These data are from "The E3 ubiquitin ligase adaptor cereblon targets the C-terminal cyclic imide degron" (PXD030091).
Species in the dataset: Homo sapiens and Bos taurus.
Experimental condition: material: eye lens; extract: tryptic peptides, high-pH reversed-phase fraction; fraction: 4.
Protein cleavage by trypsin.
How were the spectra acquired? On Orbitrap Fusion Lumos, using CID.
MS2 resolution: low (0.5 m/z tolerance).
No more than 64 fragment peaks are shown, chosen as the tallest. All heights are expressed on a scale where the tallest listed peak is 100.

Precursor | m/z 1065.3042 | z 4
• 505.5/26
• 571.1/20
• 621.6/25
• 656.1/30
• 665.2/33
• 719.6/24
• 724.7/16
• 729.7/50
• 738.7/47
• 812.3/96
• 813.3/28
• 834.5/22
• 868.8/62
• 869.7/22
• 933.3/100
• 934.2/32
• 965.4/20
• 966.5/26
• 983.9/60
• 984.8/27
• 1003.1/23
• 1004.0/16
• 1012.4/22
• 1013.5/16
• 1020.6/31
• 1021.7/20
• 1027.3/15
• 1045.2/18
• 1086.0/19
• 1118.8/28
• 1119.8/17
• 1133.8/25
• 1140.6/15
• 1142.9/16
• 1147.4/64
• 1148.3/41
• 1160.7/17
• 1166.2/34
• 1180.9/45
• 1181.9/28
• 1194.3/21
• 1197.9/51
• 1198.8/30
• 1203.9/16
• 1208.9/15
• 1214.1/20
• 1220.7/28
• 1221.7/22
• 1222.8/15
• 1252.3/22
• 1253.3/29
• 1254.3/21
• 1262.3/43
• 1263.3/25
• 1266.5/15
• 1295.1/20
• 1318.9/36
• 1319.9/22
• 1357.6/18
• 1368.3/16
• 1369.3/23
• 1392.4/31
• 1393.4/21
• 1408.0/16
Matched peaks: [(505.5, "y2 +EK[TMT6plex]"), (719.6, "y4 +VD"), (834.5, "y5 +D"), (1020.6, "y6 +W"), (1133.8, "y7 +L"), (1220.7, "y8 +S"), (1357.6, "y9 +H"), (965.4, "y15^2+"), (1045.2, "y16^2+ +C[Carbamidomethyl]"), (1118.8, "y17^2+ +F"), (1147.4, "y18^2+ +G"), (1197.9, "y19^2+ +T"), (1262.3, "y20^2+ +E"), (1318.9, "y21^2+ +I"), (1392.4, "y22^2+ +F"), (1140.6, "b5"), (571.1, "b5^2+"), (621.6, "b6^2+ +T"), (665.2, "b7^2+ +S"), (738.7, "b8^2+ +F"), (812.3, "b9^2+ +F"), (868.8, "b10^2+ +I"), (933.3, "b11^2+ +E"), (983.9, "b12^2+ +T"), (1012.4, "b13^2+ +G"), (1266.5, "b17^2+"), (1408.0, "b20^2+ +GIL"), (1180.9, "b26^3+"), (1295.1, "b18^2+ or b29^3+"), (1021.7, "y6 isotope"), (1221.7, "y8 isotope")]
Proposed sequence: [TMT6plex]-K[TMT6plex]YNYITSFFIETGFC[Carbamidomethyl]NSGILSHSLWDVDEK[TMT6plex]
Match confidence: 0.90
Lower-ranked matches: none found
PTMs: a TMT 6/10/11-plex tag on the N-terminus, a TMT 6/10/11-plex tag on K1, carbamidomethylation on C15 and a TMT 6/10/11-plex tag on K30; Formula: C188[13C]12H296N41[15N]3O56S; Precursor error: +4.1 ppm; Share of listed intensity explained: 58%; Bond coverage: 20 of 29; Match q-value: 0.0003